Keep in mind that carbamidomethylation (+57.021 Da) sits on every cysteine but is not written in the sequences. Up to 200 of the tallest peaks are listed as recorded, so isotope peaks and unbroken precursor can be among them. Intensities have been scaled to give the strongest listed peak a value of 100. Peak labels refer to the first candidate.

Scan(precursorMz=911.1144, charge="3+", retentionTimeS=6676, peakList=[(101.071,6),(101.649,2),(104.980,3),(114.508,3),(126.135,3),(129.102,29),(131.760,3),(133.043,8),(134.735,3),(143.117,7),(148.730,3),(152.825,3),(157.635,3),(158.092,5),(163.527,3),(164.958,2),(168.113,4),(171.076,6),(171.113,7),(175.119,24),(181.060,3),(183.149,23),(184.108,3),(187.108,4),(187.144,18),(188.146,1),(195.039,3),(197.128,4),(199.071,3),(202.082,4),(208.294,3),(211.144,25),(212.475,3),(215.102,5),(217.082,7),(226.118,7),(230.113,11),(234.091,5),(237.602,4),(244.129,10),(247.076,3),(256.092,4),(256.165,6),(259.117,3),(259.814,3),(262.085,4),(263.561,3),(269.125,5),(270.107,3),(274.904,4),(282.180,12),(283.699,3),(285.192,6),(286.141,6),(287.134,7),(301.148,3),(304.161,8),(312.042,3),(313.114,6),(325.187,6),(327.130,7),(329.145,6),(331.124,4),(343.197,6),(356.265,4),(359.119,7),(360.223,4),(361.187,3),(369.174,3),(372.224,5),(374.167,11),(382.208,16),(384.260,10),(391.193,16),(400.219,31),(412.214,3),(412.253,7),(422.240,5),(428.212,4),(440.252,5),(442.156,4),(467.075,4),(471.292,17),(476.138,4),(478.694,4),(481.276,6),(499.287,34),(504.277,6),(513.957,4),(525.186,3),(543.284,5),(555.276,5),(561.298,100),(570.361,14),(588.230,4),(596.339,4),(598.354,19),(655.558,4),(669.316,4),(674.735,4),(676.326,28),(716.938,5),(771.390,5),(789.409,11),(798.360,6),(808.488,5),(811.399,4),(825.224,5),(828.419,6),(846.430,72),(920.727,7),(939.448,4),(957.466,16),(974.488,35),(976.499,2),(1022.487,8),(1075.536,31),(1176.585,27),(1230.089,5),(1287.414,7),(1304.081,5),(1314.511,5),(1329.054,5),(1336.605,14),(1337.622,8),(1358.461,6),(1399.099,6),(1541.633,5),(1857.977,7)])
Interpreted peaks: y(1) (175.119), y(2) (304.161), y(3) (391.193), y(4) (504.277), y(5) (561.298), y(6) (676.326), y(7) (789.409), y(8) (846.430), y(9) (974.488), y(10) (1075.536), y(11) (1176.585), y(12) (1336.605), b(2) (215.102), b(3) (343.197), b(4) (400.219), b(5) (499.287), b(6) (598.354), b(8) (808.488), y(1)-NH3 (158.092), y(2)-NH3 (287.134), y(3)-NH3 (374.167), y(4)-NH3 2+ (244.129), y(5)-H2O (543.284), y(8)-H2O (828.419), y(9)-NH3 (957.466), b(3)-H2O (325.187), b(4)-H2O (382.208), b(5)-H2O (481.276), a(2) (187.108), a(4) (372.224), a(5) (471.292), a(6) (570.361), int. GL-CO (143.117), int. GL (171.113), int. PL-CO (183.149), int. VP (197.128), int. TD-H2O (199.071), int. PL (211.144), int. TD (217.082), int. TQ (230.113), int. CT-CO (234.091), int. GVV (256.165), int. CT (262.085), int. PLA (282.180), int. KGV (285.192), int. GLD (286.141), int. DKG (301.148), int. TDN-H2O (313.114), int. TDN (331.124), int. DNE (359.119), int. KGVV (384.260), int. PLAGT (440.252), int. PLAGTD (555.276), Imm-Q (101.071), Imm-C(cam) (133.043)
Leading candidate: VDKGVVPLAGTDNECTTQGLDGLSER
Confidence: confident
Modifications: only the fixed ones
Calculated monoisotopic mass: 2730.3130 Da
Mass error: +3.0 ppm
Share of listed intensity explained: 69%
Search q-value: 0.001
Measured neutral mass: 2730.321 Da
Order not fixed by the main ion series: V1-D2, P7-L8, A9-E14

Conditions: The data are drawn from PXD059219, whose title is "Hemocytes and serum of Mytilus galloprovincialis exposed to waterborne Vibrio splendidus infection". Sample from Mytilus galloprovincialis. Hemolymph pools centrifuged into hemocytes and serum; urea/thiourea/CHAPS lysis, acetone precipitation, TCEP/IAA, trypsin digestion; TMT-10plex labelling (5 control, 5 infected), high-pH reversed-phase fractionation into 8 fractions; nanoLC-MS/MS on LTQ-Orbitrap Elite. Sample conditions: run type: fraction series; material: hemocytes; tmt mix: 5 control and 5 Vibrio splendidus infected pools; fraction: high pH fraction 1. The digestion used trypsin. Source instrument: LTQ Orbitrap Elite.